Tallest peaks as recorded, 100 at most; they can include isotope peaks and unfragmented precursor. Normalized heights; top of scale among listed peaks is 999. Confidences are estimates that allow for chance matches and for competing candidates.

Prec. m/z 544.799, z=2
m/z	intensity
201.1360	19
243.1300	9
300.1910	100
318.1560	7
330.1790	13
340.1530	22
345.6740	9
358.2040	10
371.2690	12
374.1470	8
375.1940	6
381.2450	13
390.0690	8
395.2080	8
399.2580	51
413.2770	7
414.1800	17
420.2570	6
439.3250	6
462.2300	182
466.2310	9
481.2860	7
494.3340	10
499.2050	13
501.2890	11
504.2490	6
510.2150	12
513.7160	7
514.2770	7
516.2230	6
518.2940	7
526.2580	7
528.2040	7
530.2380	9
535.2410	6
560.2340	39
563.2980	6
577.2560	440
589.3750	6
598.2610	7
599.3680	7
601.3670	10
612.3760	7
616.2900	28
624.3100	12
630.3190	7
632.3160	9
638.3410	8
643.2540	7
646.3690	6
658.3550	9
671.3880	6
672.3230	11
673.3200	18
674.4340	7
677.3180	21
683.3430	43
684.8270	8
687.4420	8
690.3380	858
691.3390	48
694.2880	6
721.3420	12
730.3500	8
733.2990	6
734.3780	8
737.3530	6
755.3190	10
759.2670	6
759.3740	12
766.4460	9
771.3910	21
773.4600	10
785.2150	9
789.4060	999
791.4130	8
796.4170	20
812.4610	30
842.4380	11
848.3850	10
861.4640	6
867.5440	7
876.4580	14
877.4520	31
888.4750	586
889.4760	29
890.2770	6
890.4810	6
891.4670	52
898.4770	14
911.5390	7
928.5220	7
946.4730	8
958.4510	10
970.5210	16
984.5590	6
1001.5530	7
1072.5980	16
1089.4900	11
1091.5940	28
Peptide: SLVVLDSAER (0.99)
Chemical formula: C46H81N13O17
Calculated monoisotopic mass: 1087.5873 Da
Matched intensity: 80%
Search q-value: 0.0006
Observed mass: 1087.583 Da
Termini: one end was not made by the enzyme
Residues the ladder does not order: A8-R10
Peak identities: 300.19 b3, 345.67 y6 2+, 375.19 y3, 381.25 b4-H2O, 395.21 y7 2+, 399.26 b4, 462.23 y4, 494.33 b5-H2O, 501.29 y9 2+, 560.23 y5-NH3, 577.26 y5, 672.32 y6-H2O, 673.32 y6-NH3, 690.34 y6, 691.34 y6 iso1, 771.39 y7-H2O, 789.41 y7, 888.48 y8, 889.48 y8 iso1, 890.48 y8 iso2, 1001.55 y9

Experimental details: Digestion enzyme: trypsin. The spectra were recorded on timsTOF Pro.